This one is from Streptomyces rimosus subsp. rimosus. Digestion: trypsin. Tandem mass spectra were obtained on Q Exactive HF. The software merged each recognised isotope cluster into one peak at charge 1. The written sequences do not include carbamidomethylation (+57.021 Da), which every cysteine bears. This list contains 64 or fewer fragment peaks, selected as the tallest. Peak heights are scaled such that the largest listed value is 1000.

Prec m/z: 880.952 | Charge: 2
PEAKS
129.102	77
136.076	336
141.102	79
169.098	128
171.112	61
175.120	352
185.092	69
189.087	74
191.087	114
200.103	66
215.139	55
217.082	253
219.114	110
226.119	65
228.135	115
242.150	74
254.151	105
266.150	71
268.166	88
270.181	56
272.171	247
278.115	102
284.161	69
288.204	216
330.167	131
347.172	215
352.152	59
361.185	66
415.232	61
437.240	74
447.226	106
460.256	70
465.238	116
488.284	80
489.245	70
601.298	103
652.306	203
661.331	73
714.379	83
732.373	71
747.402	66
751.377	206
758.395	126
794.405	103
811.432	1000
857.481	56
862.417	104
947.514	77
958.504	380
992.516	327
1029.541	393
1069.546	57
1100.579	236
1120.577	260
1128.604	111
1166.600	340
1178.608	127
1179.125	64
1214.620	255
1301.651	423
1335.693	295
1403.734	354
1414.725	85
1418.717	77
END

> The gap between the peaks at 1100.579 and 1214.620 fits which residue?
Peak-to-peak difference 114.041; matches asparagine (N), residue mass 114.043.

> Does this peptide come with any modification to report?
No, none.

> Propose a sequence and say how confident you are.
1) FAQLSNAAFPPELAER | high, 99%

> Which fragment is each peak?
y(7) (811.432), y(12) (1301.651), y(9) (1029.541), y(8) (958.504), y(1) (175.120), y(11) (1214.620), y(10) (1100.579), b(3) (347.172), b(2) (219.114), y(7)-NH3 (794.405), y(13) (1414.725), y(6) (714.379), y(4) (488.284), internal PPEL (437.240), b(6) (661.331), b(7) (732.373), b(4) (460.256)

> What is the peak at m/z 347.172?
The identity of the m/z 347.172 peak is b(3): the first 3 residues (FAQ), charge 1+.

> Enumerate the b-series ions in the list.
b2, b3, b4, b6 and b7.

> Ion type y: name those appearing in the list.
y1, y4, y6, y7, y8, y9, y10, y11, y12 and y13.